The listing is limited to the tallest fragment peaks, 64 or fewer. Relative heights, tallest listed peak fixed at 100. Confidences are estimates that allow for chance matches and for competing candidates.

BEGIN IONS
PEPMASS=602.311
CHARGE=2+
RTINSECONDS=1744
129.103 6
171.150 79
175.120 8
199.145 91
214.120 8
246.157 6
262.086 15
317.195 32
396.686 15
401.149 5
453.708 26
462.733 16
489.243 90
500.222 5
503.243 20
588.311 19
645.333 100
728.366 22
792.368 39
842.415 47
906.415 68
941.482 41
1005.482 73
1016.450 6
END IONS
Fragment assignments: [(171.150, "a2+"), (175.120, "y1+"), (199.145, "b2+"), (214.120, "int. VN"), (246.157, "y2+"), (262.086, "int. NM(+15.99)"), (317.195, "y3+"), (396.686, "y8++"), (453.708, "y9++"), (489.243, "y5+"), (503.243, "y10++"), (588.311, "y6+"), (645.333, "y7+"), (728.366, "y8-CH4SO+"), (792.368, "y8+"), (842.415, "y9-CH4SO+"), (906.415, "y9+"), (941.482, "y10-CH4SO+"), (1005.482, "y10+")]
Top hit: VVVNM(+15.99)GVGDAAR (confidence 99%)
Calculated mass: 1202.6078 Da | Intensity explained: 95% | Backbone bonds with an ion: 9 of 11 | Precursor neutral mass: 1202.607 Da | Order not fixed by the main ion series: G8-D9

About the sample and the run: Peptides were generated by digestion with trypsin. The instrument was Q Exactive, and the fragmentation method was HCD.